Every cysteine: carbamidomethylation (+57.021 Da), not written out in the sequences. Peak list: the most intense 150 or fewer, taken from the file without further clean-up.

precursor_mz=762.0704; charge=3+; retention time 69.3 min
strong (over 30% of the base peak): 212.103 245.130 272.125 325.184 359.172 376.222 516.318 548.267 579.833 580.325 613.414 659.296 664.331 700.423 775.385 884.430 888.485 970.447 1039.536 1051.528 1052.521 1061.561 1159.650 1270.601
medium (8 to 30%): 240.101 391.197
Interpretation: GVDIEAVHFASPPYTSPGALKK, low, 60%
Fragment ions: y11^2 = 579.833, y6 = 613.414, y7 = 700.423, b10 = 1039.536, b3 = 272.125
Looks chimeric with: FPNLYIVQGDGTAK, charge 2, m/z 761.90; its peaks: b2 = 245.130, b3 = 359.172, y4 = 376.222, y6 = 548.267, y9 = 888.485

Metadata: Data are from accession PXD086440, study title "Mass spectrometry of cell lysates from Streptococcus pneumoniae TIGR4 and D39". The study's record names Streptococcus pneumoniae TIGR4 and Streptococcus pneumoniae D39. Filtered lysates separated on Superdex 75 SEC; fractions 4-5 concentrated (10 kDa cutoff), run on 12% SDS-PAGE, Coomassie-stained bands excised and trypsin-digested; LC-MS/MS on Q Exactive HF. Experimental condition: strain: D39; genotype: wild type; material: cell lysate; extract: size-exclusion fractions 4-5, >10 kDa, SDS-PAGE band. Protease used: trypsin. Note that the instrument was Q Exactive HF.